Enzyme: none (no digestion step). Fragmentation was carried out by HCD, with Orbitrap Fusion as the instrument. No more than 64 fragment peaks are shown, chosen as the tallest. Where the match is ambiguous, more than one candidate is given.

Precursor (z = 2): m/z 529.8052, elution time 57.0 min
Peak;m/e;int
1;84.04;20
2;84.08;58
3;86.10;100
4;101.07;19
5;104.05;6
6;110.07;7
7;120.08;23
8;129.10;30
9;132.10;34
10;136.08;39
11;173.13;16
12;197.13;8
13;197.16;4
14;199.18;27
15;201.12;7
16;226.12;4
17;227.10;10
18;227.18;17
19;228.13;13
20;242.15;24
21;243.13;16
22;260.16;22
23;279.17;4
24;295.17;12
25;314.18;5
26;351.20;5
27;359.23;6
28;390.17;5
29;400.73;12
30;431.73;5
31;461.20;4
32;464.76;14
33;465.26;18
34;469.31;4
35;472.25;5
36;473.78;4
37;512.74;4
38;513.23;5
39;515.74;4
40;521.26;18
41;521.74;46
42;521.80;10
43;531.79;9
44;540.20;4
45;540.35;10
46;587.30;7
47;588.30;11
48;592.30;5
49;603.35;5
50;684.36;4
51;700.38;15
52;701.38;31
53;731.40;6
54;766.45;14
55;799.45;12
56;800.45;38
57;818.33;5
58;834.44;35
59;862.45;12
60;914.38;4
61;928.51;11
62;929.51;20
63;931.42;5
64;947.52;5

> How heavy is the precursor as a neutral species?
1057.596 Da. Working: subtract the proton mass 1.00728 from the m/z, then multiply by 2.

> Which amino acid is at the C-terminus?
L/I (leucine or isoleucine).

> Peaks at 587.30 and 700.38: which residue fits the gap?
Gap: 113.08 | Match: leucine or isoleucine (L/I) | Residue mass: 113.08

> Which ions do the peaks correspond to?
y1 (132.10), y2 (260.16), y3 (359.23), b5 (587.30), b6 (700.38), b7 (799.45), y2-H2O (242.15), y2-NH3 (243.13), immonium Q-NH3 (84.04), immonium K-NH3 (84.08), immonium L/I (86.10), immonium Q (101.07), immonium M (104.05)

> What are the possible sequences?
KMQQALVQL (firm)

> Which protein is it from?
Angiomotin (AMOT, Q4VCS5), residues 605 to 613.

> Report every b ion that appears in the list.
b5, b6 and b7.

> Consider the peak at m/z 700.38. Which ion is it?
It is b6 at m/z 700.38: the first 6 residues (KMQQAL), charge 1+.

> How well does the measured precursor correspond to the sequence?
The deviation from the calculated m/z of 529.8050 is +0.4 ppm.